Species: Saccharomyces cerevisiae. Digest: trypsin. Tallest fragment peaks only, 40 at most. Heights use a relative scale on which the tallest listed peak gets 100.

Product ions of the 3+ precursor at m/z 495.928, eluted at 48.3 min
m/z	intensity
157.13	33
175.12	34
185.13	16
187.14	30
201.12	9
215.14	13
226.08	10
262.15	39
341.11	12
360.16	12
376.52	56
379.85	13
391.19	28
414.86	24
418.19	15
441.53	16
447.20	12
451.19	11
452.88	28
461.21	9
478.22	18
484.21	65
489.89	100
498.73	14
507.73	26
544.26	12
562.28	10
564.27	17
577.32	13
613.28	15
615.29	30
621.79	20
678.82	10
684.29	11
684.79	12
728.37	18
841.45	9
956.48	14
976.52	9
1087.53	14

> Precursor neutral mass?
Evaluating 3 × (m/z − 1.00728) gives 1484.762 Da.

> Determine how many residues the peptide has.
13 residues long.

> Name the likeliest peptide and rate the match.
ALTLMDLIHTDSR
Match confidence: almost certain

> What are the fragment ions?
[(175.12, "y1"), (262.15, "y2"), (478.22, "y4"), (615.29, "y5"), (728.37, "y6"), (841.45, "y7"), (956.48, "y8"), (1087.53, "y9"), (544.26, "y9++"), (185.13, "b2"), (157.13, "a2"), (360.16, "int(LMD)"), (461.21, "int(TLMD)")]

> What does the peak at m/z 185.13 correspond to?
The signal at m/z 185.13 is annotated b2: the first 2 residues (AL), charge 1+.